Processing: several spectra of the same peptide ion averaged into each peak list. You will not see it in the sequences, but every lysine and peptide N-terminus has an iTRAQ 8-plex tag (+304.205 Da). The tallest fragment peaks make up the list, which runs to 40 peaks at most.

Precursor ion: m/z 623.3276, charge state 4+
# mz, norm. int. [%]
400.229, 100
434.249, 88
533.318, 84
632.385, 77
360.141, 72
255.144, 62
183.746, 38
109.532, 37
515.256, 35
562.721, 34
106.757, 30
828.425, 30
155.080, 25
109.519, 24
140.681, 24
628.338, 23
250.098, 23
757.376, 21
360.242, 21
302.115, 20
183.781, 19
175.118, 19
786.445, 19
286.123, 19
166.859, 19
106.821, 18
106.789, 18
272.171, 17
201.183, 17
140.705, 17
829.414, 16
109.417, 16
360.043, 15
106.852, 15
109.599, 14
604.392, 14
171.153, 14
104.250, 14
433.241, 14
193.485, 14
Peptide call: EVVPGM[Oxidation]IVTGMEVAEIDGAPR
Assignment confidence: toss-up, 60%
Alternative assignments: EVVPGMIVTGM[Oxidation]EVAEIDGAPR (toss-up, 40%)
From protein: Thiamine thiazole synthase, chloroplastic (THI1, Q38814) | Position in protein: 275-295
Ions assigned under the best match: y1 (175.12) | y2 (272.17) | y4 (400.23) | y5 (515.26) | y6 (628.34) | y7 (757.38) | y8 (828.43) | b1 (434.25) | b2 (533.32) | b3 (632.39) | b5 (786.45) | y2-NH3 (255.14) | a3 (604.39) | int(PG) (155.08) | int(PGM[Oxidation]) (302.12) | y8 13C (829.41)

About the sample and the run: organism=Arabidopsis thaliana. Note that fragmentation was by HCD.